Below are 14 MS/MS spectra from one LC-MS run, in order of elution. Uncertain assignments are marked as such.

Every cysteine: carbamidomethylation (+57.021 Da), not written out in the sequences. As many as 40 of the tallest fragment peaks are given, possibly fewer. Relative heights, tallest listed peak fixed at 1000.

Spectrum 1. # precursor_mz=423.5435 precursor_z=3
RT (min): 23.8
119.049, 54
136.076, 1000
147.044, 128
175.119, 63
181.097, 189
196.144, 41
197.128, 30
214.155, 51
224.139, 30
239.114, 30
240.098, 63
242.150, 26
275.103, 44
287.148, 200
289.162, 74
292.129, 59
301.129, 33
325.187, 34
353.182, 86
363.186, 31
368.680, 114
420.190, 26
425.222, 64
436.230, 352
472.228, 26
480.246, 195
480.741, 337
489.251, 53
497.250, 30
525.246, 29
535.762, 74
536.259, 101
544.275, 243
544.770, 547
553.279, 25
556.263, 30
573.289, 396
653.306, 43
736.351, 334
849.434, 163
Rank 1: YQQLYHFNR (confidence 99%)
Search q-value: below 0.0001
Annotation:
119.049, 54 "?"
136.076, 1000 "Y immonium"
147.044, 128 "?"
175.119, 63 "y1"
181.097, 189 "?"
196.144, 41 "?"
197.128, 30 "?"
214.155, 51 "int(QL-CO)"
224.139, 30 "?"
239.114, 30 "?"
240.098, 63 "?"
242.150, 26 "int(QL)"
275.103, 44 "b2-NH3"
287.148, 200 "y4^2"
289.162, 74 "y2"
292.129, 59 "b2"
301.129, 33 "int(YH)"
325.187, 34 "?"
353.182, 86 "?"
363.186, 31 "?"
368.680, 114 "y5^2"
420.190, 26 "b3"
425.222, 64 "y6^2"
436.230, 352 "y3"
472.228, 26 "?"
480.246, 195 "?"
480.741, 337 "y7-NH3^2"
489.251, 53 "y7^2"
497.250, 30 "?"
525.246, 29 "?"
535.762, 74 "?"
536.259, 101 "?"
544.275, 243 "?"
544.770, 547 "y8-NH3^2"
553.279, 25 "y8^2"
556.263, 30 "y4-NH3"
573.289, 396 "y4"
653.306, 43 "?"
736.351, 334 "y5"
849.434, 163 "y6"

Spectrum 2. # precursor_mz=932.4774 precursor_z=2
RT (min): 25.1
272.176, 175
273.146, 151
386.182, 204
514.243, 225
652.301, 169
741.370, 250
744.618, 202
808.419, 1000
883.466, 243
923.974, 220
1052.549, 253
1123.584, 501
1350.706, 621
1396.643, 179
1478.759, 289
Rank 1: TFHQGGIAGSDITHGLPR (confidence 90%)
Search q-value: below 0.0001
Annotation:
272.176, 175 "y2"
273.146, 151 "?"
386.182, 204 "b3"
514.243, 225 "b4"
652.301, 169 "?"
741.370, 250 "b7"
744.618, 202 "?"
808.419, 1000 "y16^2"
883.466, 243 "?"
923.974, 220 "prec-NH3^2"
1052.549, 253 "y10"
1123.584, 501 "y11"
1350.706, 621 "y14"
1396.643, 179 "?"
1478.759, 289 "y15"

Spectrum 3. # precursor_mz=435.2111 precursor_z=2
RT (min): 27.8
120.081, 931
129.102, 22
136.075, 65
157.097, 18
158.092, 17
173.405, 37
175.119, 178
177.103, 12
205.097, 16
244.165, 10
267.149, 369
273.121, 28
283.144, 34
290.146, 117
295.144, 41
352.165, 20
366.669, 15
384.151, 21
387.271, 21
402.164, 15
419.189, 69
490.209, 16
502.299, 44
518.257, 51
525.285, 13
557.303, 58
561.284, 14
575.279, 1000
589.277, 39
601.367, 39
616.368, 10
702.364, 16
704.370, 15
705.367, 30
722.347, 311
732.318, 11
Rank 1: FFGVEDR (confidence 99%)
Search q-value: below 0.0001
Annotation:
120.081, 931 "F immonium"
129.102, 22 "int(GV-CO)"
136.075, 65 "?"
157.097, 18 "int(GV)"
158.092, 17 "y1-NH3"
173.405, 37 "?"
175.119, 178 "y1"
177.103, 12 "int(FG-CO)"
205.097, 16 "int(FG)"
244.165, 10 "?"
267.149, 369 "a2"
273.121, 28 "y2-NH3"
283.144, 34 "?"
290.146, 117 "y2"
295.144, 41 "b2"
352.165, 20 "b3"
366.669, 15 "?"
384.151, 21 "?"
387.271, 21 "?"
402.164, 15 "y3-NH3"
419.189, 69 "y3"
490.209, 16 "?"
502.299, 44 "?"
518.257, 51 "y4"
525.285, 13 "?"
557.303, 58 "?"
561.284, 14 "?"
575.279, 1000 "y5"
589.277, 39 "?"
601.367, 39 "?"
616.368, 10 "?"
702.364, 16 "?"
704.370, 15 "?"
705.367, 30 "?"
722.347, 311 "y6"
732.318, 11 "?"

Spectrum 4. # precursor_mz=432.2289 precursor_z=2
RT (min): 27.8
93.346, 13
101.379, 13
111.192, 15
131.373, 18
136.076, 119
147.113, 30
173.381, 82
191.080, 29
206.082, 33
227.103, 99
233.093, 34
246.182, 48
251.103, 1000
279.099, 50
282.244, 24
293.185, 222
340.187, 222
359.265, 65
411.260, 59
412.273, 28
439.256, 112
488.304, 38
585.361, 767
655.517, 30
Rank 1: DYPELVK (confidence 99%)
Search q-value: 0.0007
Annotation:
93.346, 13 "?"
101.379, 13 "?"
111.192, 15 "?"
131.373, 18 "?"
136.076, 119 "Y immonium"
147.113, 30 "y1"
173.381, 82 "?"
191.080, 29 "?"
206.082, 33 "?"
227.103, 99 "int(PE)"
233.093, 34 "?"
246.182, 48 "y2"
251.103, 1000 "a2"
279.099, 50 "b2"
282.244, 24 "?"
293.185, 222 "y5^2"
340.187, 222 "int(PEL)"
359.265, 65 "y3"
411.260, 59 "?"
412.273, 28 "?"
439.256, 112 "int(PELV)"
488.304, 38 "y4"
585.361, 767 "y5"
655.517, 30 "?"

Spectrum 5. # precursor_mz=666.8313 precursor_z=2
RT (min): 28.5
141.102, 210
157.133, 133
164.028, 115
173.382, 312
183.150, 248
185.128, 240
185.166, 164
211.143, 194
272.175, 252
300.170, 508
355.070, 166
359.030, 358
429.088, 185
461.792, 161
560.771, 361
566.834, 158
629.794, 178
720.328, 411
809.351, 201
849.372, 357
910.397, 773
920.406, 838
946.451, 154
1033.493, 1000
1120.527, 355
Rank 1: LWLAESTNQDR (confidence 90%)
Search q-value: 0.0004
Annotation:
141.102, 210 "?"
157.133, 133 "int(LA-CO)"
164.028, 115 "?"
173.382, 312 "?"
183.150, 248 "?"
185.128, 240 "int(LA)"
185.166, 164 "?"
211.143, 194 "?"
272.175, 252 "a2"
300.170, 508 "b2"
355.070, 166 "?"
359.030, 358 "?"
429.088, 185 "?"
461.792, 161 "?"
560.771, 361 "?"
566.834, 158 "?"
629.794, 178 "?"
720.328, 411 "y6"
809.351, 201 "?"
849.372, 357 "y7"
910.397, 773 "?"
920.406, 838 "y8"
946.451, 154 "?"
1033.493, 1000 "y9"
1120.527, 355 "?"

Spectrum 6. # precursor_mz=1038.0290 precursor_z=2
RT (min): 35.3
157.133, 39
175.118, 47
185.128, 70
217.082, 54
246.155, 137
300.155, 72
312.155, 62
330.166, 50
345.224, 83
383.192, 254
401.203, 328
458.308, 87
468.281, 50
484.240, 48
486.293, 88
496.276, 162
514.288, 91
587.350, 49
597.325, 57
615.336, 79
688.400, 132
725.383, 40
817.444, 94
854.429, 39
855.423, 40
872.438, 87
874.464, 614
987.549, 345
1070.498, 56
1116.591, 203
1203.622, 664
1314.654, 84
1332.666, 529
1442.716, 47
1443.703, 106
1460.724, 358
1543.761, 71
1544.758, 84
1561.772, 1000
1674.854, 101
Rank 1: ALDTITQESELGETELVAR (confidence 99%)
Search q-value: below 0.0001
Annotation:
157.133, 39 "a2"
175.118, 47 "y1"
185.128, 70 "b2"
217.082, 54 "int(DT)"
246.155, 137 "y2"
300.155, 72 "b3"
312.155, 62 "int(LDT-H2O)"
330.166, 50 "int(LDT)"
345.224, 83 "y3"
383.192, 254 "b4-H2O"
401.203, 328 "b4"
458.308, 87 "y4"
468.281, 50 "?"
484.240, 48 "?"
486.293, 88 "a5"
496.276, 162 "b5-H2O"
514.288, 91 "b5"
587.350, 49 "y5"
597.325, 57 "b6-H2O"
615.336, 79 "b6"
688.400, 132 "y6"
725.383, 40 "b7-H2O"
817.444, 94 "y7"
854.429, 39 "b8-H2O"
855.423, 40 "?"
872.438, 87 "b8"
874.464, 614 "y8"
987.549, 345 "y9"
1070.498, 56 "b10-H2O"
1116.591, 203 "y10"
1203.622, 664 "y11"
1314.654, 84 "y12-H2O"
1332.666, 529 "y12"
1442.716, 47 "y13-H2O"
1443.703, 106 "y13-NH3"
1460.724, 358 "y13"
1543.761, 71 "y14-H2O"
1544.758, 84 "y14-NH3"
1561.772, 1000 "y14"
1674.854, 101 "y15"

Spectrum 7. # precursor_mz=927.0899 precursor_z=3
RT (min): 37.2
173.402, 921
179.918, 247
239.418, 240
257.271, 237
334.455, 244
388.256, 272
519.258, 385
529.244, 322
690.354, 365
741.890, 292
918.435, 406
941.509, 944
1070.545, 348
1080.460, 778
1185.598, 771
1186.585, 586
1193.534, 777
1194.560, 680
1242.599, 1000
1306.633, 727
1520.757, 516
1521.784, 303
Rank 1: LENGLYASSTDADAEGDEGGYYLLGAK (confidence 60%)
Annotation:
173.402, 921 "?"
179.918, 247 "?"
239.418, 240 "?"
257.271, 237 "?"
334.455, 244 "?"
388.256, 272 "y4"
519.258, 385 "?"
529.244, 322 "?"
690.354, 365 "b6"
741.890, 292 "?"
918.435, 406 "b9-NH3"
941.509, 944 "y9"
1070.545, 348 "y10"
1080.460, 778 "?"
1185.598, 771 "y11"
1186.585, 586 "?"
1193.534, 777 "?"
1194.560, 680 "?"
1242.599, 1000 "y12"
1306.633, 727 "?"
1520.757, 516 "?"
1521.784, 303 "?"

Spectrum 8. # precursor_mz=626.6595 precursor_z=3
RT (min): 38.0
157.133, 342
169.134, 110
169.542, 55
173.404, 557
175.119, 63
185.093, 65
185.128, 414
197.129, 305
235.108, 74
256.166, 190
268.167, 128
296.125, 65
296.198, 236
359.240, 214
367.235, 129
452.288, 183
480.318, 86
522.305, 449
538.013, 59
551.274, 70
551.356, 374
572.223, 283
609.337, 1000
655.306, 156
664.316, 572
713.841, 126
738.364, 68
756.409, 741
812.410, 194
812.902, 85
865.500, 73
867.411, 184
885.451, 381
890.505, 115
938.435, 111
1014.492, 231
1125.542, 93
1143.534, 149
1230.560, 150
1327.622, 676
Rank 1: ALAPVVPSEEEFSYALR (confidence 99%)
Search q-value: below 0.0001
Annotation:
157.133, 342 "a2"
169.134, 110 "int(PV-CO)"
169.542, 55 "?"
173.404, 557 "?"
175.119, 63 "y1"
185.093, 65 "int(PS)"
185.128, 414 "b2"
197.129, 305 "int(PV)"
235.108, 74 "int(FS)"
256.166, 190 "b3"
268.167, 128 "int(APV)"
296.125, 65 "?"
296.198, 236 "int(PVV)"
359.240, 214 "y3"
367.235, 129 "int(APVV)"
452.288, 183 "b5"
480.318, 86 "?"
522.305, 449 "y4"
538.013, 59 "?"
551.274, 70 "?"
551.356, 374 "b6"
572.223, 283 "int(PSEEE)"
609.337, 1000 "y5"
655.306, 156 "y11-H2O^2"
664.316, 572 "y11^2"
713.841, 126 "y12^2"
738.364, 68 "?"
756.409, 741 "y6"
812.410, 194 "?"
812.902, 85 "?"
865.500, 73 "?"
867.411, 184 "?"
885.451, 381 "y7"
890.505, 115 "?"
938.435, 111 "?"
1014.492, 231 "y8"
1125.542, 93 "?"
1143.534, 149 "y9"
1230.560, 150 "y10"
1327.622, 676 "y11"

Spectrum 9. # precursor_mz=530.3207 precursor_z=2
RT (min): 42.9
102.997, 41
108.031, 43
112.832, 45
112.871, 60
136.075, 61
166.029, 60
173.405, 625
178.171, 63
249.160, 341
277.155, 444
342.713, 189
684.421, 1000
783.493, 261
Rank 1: YLVPWLLR (confidence 90%)
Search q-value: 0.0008
Annotation:
102.997, 41 "?"
108.031, 43 "?"
112.832, 45 "?"
112.871, 60 "?"
136.075, 61 "Y immonium"
166.029, 60 "?"
173.405, 625 "?"
178.171, 63 "?"
249.160, 341 "a2"
277.155, 444 "b2"
342.713, 189 "y5^2"
684.421, 1000 "y5"
783.493, 261 "y6"

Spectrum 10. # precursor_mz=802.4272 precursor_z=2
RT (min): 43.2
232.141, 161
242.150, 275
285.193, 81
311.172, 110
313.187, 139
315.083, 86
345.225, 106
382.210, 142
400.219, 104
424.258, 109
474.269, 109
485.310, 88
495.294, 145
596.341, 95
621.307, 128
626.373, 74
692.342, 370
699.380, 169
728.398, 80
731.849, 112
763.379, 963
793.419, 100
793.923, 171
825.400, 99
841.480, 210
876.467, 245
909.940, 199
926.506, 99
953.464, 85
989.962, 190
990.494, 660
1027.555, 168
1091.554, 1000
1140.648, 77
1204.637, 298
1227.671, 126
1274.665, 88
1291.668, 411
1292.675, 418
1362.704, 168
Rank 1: AGIASLTNIAAM[+15.9949]ELGR (confidence 99%)
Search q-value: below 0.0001
Annotation:
232.141, 161 "y2"
242.150, 275 "b3"
285.193, 81 "a4"
311.172, 110 "?"
313.187, 139 "b4"
315.083, 86 "?"
345.225, 106 "y3"
382.210, 142 "b5-H2O"
400.219, 104 "b5"
424.258, 109 "?"
474.269, 109 "y4"
485.310, 88 "?"
495.294, 145 "b6-H2O"
596.341, 95 "b7-H2O"
621.307, 128 "y5"
626.373, 74 "?"
692.342, 370 "y6"
699.380, 169 "y7-CH4SO"
728.398, 80 "b8"
731.849, 112 "?"
763.379, 963 "y7"
793.419, 100 "prec-H2O^2"
793.923, 171 "prec-NH3^2"
825.400, 99 "?"
841.480, 210 "b9"
876.467, 245 "y8"
909.940, 199 "?"
926.506, 99 "y9-CH4SO"
953.464, 85 "?"
989.962, 190 "?"
990.494, 660 "y9"
1027.555, 168 "y10-CH4SO"
1091.554, 1000 "y10"
1140.648, 77 "?"
1204.637, 298 "y11"
1227.671, 126 "y12-CH4SO"
1274.665, 88 "?"
1291.668, 411 "y12"
1292.675, 418 "y12 isotope"
1362.704, 168 "y13"

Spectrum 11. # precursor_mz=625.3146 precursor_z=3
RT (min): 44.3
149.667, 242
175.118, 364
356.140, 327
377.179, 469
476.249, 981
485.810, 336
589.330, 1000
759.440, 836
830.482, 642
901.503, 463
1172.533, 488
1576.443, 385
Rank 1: SDAAWAELEAAGLLVSDR (confidence 90%)
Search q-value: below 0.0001
Annotation:
149.667, 242 "?"
175.118, 364 "y1"
356.140, 327 "?"
377.179, 469 "y3"
476.249, 981 "y4"
485.810, 336 "?"
589.330, 1000 "y5"
759.440, 836 "y7"
830.482, 642 "y8"
901.503, 463 "y9"
1172.533, 488 "b12"
1576.443, 385 "?"

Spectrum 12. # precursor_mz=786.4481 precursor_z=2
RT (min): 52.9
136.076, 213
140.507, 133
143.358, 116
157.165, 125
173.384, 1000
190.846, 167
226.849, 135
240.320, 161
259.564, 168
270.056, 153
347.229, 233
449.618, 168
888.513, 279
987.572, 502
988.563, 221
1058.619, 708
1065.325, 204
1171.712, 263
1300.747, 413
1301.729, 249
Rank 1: TGIELAVEEAVLSLK (confidence 90%)
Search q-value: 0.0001
Annotation:
136.076, 213 "?"
140.507, 133 "?"
143.358, 116 "?"
157.165, 125 "?"
173.384, 1000 "?"
190.846, 167 "?"
226.849, 135 "?"
240.320, 161 "?"
259.564, 168 "?"
270.056, 153 "?"
347.229, 233 "y3"
449.618, 168 "?"
888.513, 279 "y8"
987.572, 502 "y9"
988.563, 221 "?"
1058.619, 708 "y10"
1065.325, 204 "?"
1171.712, 263 "y11"
1300.747, 413 "y12"
1301.729, 249 "?"

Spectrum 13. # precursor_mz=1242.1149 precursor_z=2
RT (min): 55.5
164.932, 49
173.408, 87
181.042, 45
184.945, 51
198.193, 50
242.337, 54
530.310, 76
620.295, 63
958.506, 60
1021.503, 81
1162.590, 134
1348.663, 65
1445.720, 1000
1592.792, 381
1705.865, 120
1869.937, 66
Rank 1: GTIDVEYLFPWGFGELEGIANR (confidence 90%)
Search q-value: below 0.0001
Annotation:
164.932, 49 "?"
173.408, 87 "?"
181.042, 45 "?"
184.945, 51 "?"
198.193, 50 "?"
242.337, 54 "?"
530.310, 76 "y5"
620.295, 63 "?"
958.506, 60 "y9"
1021.503, 81 "?"
1162.590, 134 "y11"
1348.663, 65 "y12"
1445.720, 1000 "y13"
1592.792, 381 "y14"
1705.865, 120 "y15"
1869.937, 66 "?"

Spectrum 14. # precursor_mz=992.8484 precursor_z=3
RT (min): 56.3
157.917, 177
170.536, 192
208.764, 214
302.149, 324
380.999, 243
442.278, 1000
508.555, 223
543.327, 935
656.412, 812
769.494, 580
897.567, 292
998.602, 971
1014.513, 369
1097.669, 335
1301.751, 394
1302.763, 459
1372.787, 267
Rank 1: TSGVQLEEAVDEFAQAGFVTQLITPVAR (confidence 90%)
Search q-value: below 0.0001
Annotation:
157.917, 177 "?"
170.536, 192 "?"
208.764, 214 "?"
302.149, 324 "?"
380.999, 243 "?"
442.278, 1000 "y4"
508.555, 223 "?"
543.327, 935 "y5"
656.412, 812 "y6"
769.494, 580 "y7"
897.567, 292 "?"
998.602, 971 "y9"
1014.513, 369 "b10"
1097.669, 335 "y10"
1301.751, 394 "y12"
1302.763, 459 "y12 isotope"
1372.787, 267 "y13"

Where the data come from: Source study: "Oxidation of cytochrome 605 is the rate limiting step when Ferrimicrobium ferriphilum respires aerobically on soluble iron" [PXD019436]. The sample comes from Ferrimicrobium acidiphilum DSM 19497. The study asks which respiratory proteins let the acidophilic actinobacterium Ferrimicrobium acidiphilum oxidise extracellular ferrous iron, combining in situ absorbance kinetics on intact cells with genomic and proteomic analysis. For the proteome, a single cell pellet was digested and fractionated offline into 12 fractions, each analysed by LC-MS/MS. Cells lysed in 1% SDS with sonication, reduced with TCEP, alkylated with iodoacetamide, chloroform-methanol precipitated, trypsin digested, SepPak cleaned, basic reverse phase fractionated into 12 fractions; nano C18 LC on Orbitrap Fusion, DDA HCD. Proteins were digested with trypsin. Instrument and fragmentation method: Orbitrap Fusion, HCD.